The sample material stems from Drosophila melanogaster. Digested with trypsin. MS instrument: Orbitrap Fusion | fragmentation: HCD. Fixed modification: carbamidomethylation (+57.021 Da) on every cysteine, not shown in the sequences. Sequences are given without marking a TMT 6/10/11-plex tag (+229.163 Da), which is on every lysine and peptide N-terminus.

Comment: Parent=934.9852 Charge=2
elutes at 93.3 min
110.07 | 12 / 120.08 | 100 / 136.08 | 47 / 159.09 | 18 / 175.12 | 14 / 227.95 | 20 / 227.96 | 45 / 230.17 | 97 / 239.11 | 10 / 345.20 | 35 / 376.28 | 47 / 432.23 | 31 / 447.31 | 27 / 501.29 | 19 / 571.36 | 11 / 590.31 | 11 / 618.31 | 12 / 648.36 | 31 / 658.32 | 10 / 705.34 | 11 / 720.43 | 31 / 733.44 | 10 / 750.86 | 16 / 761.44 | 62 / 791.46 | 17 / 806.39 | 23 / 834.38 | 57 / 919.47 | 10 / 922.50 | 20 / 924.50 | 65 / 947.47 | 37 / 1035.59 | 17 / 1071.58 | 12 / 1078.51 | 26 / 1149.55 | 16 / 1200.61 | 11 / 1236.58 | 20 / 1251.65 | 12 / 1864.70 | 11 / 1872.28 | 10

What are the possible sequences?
{"DSWSEIMASWAK": "99%"}

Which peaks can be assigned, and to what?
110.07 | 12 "?" / 120.08 | 100 "?" / 136.08 | 47 "?" / 159.09 | 18 "immonium W" / 175.12 | 14 "?" / 227.95 | 20 "?" / 227.96 | 45 "?" / 230.17 | 97 "tag ion" / 239.11 | 10 "?" / 345.20 | 35 "b1" / 376.28 | 47 "y1" / 432.23 | 31 "b2" / 447.31 | 27 "y2" / 501.29 | 19 "?" / 571.36 | 11 "?" / 590.31 | 11 "a3" / 618.31 | 12 "b3" / 648.36 | 31 "?" / 658.32 | 10 "?" / 705.34 | 11 "b4" / 720.43 | 31 "y4" / 733.44 | 10 "?" / 750.86 | 16 "?" / 761.44 | 62 "?" / 791.46 | 17 "y5" / 806.39 | 23 "a5" / 834.38 | 57 "b5" / 919.47 | 10 "a6" / 922.50 | 20 "y6" / 924.50 | 65 "?" / 947.47 | 37 "b6" / 1035.59 | 17 "y7" / 1071.58 | 12 "?" / 1078.51 | 26 "b7" / 1149.55 | 16 "b8" / 1200.61 | 11 "?" / 1236.58 | 20 "b9" / 1251.65 | 12 "?" / 1864.70 | 11 "?" / 1872.28 | 10 "?"

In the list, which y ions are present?
y1, y2, y4, y5, y6 and y7.